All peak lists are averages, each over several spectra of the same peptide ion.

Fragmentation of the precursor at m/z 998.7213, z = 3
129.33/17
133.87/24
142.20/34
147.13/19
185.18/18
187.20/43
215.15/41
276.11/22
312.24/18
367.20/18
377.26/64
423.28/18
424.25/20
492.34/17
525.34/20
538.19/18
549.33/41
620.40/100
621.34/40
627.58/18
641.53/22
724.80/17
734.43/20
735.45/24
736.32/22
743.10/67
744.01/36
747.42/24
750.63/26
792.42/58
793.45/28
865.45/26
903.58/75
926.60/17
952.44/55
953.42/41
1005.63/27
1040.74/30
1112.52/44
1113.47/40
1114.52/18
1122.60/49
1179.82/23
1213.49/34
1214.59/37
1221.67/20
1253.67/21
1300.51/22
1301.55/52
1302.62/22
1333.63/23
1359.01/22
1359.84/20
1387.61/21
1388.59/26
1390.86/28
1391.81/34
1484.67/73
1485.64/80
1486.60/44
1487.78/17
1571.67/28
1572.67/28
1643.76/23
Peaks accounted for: {"y6": 620.40, "y14 isotope": 1485.64, "y14": 1484.67, "y14++": 743.10, "y3": 377.26, "y8": 792.42, "y9": 952.44, "y10": 1112.52, "a2": 187.20, "y9 isotope": 953.42, "b2": 215.15, "y5": 549.33, "y6 isotope": 621.34, "b23-H2O++": 1214.59, "y11": 1213.49, "y21++": 1040.74, "y15 isotope": 1572.67, "y15": 1571.67, "y26++": 1390.86, "y8 isotope": 793.45, "y7": 735.45, "y23++": 1179.82, "y2": 276.11, "y12": 1300.51, "b11++": 641.53, "y13": 1387.61, "y1": 147.13, "b3-H2O": 312.24, "y4": 492.34}
Proposed peptides: {"LTDC[Carbamidomethyl]M[Oxidation]DYATGHAASPSSTC[Carbamidomethyl]C[Carbamidomethyl]GDAGDTEK": "99%"}
Modifications: carbamidomethylation on C4, oxidation on M5, carbamidomethylation on C19 and carbamidomethylation on C20; Molecular formula: C116H180N34O51S4; Calculated mass: 2993.1420 Da; Matched intensity: 55%; Cleavages seen: 19 of 27; Stretches of unproven order: L1-T2, D3-M5, D6-Y7, A8-H11

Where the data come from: Species of origin: Zea mays. The method of fragmentation was HCD. Low-resolution MS/MS; allow 0.5 m/z on fragment masses.